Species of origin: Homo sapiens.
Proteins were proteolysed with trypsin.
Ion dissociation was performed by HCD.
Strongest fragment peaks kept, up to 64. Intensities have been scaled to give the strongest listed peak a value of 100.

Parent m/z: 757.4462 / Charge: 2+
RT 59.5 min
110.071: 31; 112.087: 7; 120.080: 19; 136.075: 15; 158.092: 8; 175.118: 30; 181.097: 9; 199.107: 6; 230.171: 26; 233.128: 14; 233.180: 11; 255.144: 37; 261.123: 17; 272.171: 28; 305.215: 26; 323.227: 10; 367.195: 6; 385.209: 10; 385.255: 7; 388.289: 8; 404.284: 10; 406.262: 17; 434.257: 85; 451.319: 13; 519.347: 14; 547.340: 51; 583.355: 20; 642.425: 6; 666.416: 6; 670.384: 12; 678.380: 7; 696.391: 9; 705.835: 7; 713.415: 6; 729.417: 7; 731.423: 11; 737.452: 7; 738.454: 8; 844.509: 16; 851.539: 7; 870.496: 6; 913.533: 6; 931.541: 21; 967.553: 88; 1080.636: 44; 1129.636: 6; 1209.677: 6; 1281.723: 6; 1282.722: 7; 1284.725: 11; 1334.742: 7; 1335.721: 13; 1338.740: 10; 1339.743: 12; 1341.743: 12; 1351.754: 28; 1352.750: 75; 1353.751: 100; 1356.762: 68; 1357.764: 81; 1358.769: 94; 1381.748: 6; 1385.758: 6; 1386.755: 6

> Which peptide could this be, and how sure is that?
[TMTpro]-EIPSLSPTIPR
How sure: very strong
Also possible: nothing close

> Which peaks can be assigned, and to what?
967.553: y9
434.257: b1
547.340: b2
1080.636: y10
255.144: y2-NH3
175.118: y1
272.171: y2
305.215: intact tag
931.541: b6
583.355: y5
406.262: a1
844.509: b5
519.347: a2
670.384: y6
731.423: b4
385.209: PSLS internal
158.092: y1-NH3
385.255: y3
112.087: imm. R-NH3
913.533: b6-H2O
870.496: y8
1129.636: b8
713.415: b4-H2O

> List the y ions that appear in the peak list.
y1, y2, y3, y5, y6, y8, y9 and y10.

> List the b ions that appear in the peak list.
b1, b2, b4, b5, b6 and b8.